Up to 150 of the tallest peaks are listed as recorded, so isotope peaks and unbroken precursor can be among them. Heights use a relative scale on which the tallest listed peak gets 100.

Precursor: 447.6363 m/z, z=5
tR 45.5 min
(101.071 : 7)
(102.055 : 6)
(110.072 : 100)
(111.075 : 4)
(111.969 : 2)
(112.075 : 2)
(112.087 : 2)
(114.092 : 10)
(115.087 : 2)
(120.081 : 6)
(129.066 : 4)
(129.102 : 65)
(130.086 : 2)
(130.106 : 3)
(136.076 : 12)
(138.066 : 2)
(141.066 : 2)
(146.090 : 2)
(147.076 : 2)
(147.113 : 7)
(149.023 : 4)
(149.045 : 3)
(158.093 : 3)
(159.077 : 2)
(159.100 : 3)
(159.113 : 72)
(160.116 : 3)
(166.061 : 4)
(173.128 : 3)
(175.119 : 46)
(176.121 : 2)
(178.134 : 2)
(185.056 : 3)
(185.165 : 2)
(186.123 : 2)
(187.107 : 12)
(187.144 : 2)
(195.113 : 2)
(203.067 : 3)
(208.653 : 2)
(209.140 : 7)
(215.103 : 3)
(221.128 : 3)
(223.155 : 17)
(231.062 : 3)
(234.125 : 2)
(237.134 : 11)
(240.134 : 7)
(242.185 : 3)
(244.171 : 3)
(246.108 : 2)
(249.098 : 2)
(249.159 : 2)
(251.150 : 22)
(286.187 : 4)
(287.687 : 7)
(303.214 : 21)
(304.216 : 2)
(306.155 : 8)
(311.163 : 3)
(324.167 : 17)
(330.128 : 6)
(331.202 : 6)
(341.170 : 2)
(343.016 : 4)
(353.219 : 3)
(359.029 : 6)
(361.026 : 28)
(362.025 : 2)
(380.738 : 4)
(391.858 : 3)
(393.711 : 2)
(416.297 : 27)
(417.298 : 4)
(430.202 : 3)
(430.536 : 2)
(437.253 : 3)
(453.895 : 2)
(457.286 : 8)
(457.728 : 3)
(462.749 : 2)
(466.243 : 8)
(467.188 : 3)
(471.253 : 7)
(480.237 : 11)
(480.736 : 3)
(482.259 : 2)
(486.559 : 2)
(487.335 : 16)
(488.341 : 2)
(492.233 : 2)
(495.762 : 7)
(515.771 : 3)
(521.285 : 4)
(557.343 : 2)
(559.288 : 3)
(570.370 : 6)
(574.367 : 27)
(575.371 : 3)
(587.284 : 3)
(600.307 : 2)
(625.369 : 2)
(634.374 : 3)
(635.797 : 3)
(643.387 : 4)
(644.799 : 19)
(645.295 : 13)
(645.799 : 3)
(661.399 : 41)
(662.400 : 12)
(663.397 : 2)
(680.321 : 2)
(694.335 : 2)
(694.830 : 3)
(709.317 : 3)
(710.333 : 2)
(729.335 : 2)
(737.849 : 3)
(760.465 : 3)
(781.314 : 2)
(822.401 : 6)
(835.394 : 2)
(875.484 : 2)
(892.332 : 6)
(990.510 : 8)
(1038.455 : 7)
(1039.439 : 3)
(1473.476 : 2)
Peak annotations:
110.072	H immonium
159.113	a(2)
175.119	y(1)
661.399	y(6)
574.367	y(5)
416.297	y(3)
251.150	int HL
303.214	y(2)
324.167	b(3)
223.155	int HL-CO
487.335	y(4)
662.400	y(6) M+1
187.107	b(2)
237.134	int VH
990.510	y(9)
306.155	b(3)-H2O
209.140	int VH-CO
495.762	y(9)^2
101.071	Q immonium
287.687	y(5)^2
102.055	E immonium
331.202	y(6)^2
330.128	int VDD
380.738	y(7)^2
111.075	H immonium M+1
286.187	y(2)-NH3
643.387	y(6)-H2O
417.298	y(3) M+1
437.253	b(4)
215.103	int VD
242.185	int LK
231.062	int DD
244.171	y(4)^2
160.116	a(2) M+1
737.849	b(13)^2
203.067	int DD-CO
467.188	int HVDD
760.465	y(7)
575.371	y(5) M+1
158.093	y(1)-NH3
729.335	b(13)-NH3^2
453.895	b(12)^3
492.233	b(13)^3
159.077	int SA
208.653	y(3)^2
488.341	y(4) M+1
875.484	y(8)
176.121	y(1) M+1
557.343	y(5)-NH3
663.397	y(6) M+2
141.066	int SA-H2O
112.087	R-NH3 immonium
304.216	y(2) M+1
246.108	int SSA
Likeliest peptide: SVHLKEGEQHVDDVSSALKR
ID confidence: firm
PTMs: none
Bonds covered: 12 of 19
Organism: Homo sapiens
Neutral mass: 2233.145 Da
Order not shown by the fragments: S1-V2, K5-V11

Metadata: Taxon: Homo sapiens. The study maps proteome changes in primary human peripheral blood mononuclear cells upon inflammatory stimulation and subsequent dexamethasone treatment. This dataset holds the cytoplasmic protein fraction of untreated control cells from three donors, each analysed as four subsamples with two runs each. Experimental condition: material: peripheral blood mononuclear cells; treatment: untreated control; extract: cytoplasmic proteins; method: LC-MS/MS, Q Exactive. The sample was digested using trypsin. Fragmentation: HCD.